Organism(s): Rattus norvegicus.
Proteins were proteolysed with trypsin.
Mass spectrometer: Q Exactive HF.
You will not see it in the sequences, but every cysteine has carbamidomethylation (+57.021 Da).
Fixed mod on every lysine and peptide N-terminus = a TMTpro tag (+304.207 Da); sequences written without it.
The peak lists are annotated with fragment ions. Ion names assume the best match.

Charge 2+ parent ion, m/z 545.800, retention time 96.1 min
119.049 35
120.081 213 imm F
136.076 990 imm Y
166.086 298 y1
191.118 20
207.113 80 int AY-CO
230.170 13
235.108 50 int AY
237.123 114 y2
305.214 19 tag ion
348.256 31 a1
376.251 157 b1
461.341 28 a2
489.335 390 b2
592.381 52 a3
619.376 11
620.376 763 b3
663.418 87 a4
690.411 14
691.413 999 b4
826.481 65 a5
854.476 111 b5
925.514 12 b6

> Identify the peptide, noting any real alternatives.
ALMAYAF, 99%

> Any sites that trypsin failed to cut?
No missed sites.

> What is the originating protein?
Alpha-1-inhibitor 3 (A1i3, P14046), residues 1151 to 1157 (other genes whose proteins hold it: 4).

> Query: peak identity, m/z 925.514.
The peak at m/z 925.514 is b6: the first 6 residues (ALMAYA), charge 1+.